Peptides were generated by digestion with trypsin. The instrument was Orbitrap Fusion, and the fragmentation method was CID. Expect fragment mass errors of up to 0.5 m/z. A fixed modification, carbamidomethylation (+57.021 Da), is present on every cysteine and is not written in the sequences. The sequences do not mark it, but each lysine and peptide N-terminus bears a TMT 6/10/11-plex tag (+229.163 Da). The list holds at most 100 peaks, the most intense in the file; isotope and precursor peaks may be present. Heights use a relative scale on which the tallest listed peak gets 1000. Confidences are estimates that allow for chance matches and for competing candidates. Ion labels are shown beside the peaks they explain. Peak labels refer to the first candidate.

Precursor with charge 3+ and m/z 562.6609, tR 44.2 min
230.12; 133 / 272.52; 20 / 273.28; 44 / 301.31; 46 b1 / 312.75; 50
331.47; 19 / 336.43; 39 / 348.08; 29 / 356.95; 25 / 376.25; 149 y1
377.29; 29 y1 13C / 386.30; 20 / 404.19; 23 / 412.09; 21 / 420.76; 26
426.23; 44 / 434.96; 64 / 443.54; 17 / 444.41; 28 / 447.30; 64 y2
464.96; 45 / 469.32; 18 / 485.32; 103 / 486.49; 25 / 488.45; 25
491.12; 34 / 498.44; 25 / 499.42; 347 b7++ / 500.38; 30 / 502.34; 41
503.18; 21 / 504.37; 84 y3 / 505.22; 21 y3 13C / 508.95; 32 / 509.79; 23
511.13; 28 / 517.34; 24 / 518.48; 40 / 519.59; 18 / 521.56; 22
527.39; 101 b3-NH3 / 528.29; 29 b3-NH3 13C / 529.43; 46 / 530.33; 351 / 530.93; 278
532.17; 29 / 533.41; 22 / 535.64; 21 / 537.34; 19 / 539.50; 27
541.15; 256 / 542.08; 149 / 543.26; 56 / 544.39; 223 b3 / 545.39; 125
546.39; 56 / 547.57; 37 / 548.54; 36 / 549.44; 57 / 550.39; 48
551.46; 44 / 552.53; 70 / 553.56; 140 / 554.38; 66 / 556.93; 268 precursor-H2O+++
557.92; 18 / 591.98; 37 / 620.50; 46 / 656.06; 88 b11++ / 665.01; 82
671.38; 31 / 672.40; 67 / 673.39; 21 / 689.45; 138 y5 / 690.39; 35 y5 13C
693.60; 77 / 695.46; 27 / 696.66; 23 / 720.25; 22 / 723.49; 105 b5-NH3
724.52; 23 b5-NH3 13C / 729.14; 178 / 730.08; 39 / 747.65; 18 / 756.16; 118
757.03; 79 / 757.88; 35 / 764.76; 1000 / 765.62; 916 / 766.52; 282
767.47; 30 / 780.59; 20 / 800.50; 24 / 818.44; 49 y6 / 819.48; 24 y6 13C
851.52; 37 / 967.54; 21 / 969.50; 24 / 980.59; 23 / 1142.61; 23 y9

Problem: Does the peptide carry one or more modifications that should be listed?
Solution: None to report.

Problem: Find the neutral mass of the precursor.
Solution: 1684.961 Da, obtained as 3 × (m/z − 1.00728).

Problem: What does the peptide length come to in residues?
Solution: Residues: 12.

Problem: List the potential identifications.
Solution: ASRPVQEQGGAK (99%)

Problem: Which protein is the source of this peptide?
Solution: Tumor necrosis factor receptor superfamily member 11A (TNFRSF11A, Q9Y6Q6), residues 604 to 615.

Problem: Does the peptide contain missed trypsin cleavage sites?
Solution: None were missed.

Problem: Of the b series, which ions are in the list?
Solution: b1, b3, b7 and b11.